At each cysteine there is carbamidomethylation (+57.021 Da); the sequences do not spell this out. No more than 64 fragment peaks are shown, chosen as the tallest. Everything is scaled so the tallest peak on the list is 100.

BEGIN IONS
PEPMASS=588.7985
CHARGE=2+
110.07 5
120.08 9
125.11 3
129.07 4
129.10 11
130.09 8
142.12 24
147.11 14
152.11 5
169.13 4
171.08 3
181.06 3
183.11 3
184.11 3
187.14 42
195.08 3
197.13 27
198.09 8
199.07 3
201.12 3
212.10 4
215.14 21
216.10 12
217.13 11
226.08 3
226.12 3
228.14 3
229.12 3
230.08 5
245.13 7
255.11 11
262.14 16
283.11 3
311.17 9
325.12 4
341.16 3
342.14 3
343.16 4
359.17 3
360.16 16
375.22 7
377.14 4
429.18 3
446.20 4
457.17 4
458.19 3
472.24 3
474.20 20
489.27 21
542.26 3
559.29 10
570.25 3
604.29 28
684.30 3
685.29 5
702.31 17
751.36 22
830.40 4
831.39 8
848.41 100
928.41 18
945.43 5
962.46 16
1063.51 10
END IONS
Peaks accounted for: 147.11 is y1, 262.14 is y2, 375.22 is y3, 489.27 is y4, 604.29 is y5, 751.36 is y6, 848.41 is y7, 962.46 is y8, 1063.51 is y9, 215.14 is b2, 129.10 is y1-H2O, 130.09 is y1-NH3, 472.24 is y4-NH3, 830.40 is y7-H2O, 831.39 is y7-NH3, 945.43 is y8-NH3, 197.13 is b2-H2O, 311.17 is b3-H2O, 187.14 is a2, 184.11 is int NP-CO, 198.09 is int TN-H2O, 201.12 is int LD-CO, 212.10 is int NP, 216.10 is int TN, 217.13 is int PF-CO, 228.14 is int NL, 229.12 is int LD, 230.08 is int DN, 245.13 is int PF, 343.16 is int DNL, 359.17 is int NPF, 360.16 is int PFD, 377.14 is int FDN, 458.19 is int DNLD, 474.20 is int NPFD, 702.31 is int PFDNLD, 120.08 is immonium F
Peptide candidates:
1. ITNPFDNLDK	near certain
Modified residues: none
Precursor mass error: +0.2 ppm
From protein: Cyclic GMP-AMP synthase-like receptor (LOC118261912, A0A2H1W736)
Residues: 106-115
Species: Spodoptera frugiperda
Residues whose order the peaks leave open: none

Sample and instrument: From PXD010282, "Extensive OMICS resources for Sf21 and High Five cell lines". The study covers Spodoptera frugiperda and Trichoplusia ni. Sample details: strain: Sf21; material: cells; extract: tryptic peptides, high pH reversed-phase prefractionated; method: MaxQuant Andromeda peak list, HCD FTMS. Enzymatic digestion was performed using trypsin. Peaks come from MaxQuant's processed lists, in which most multiply charged fragments are given as 1+.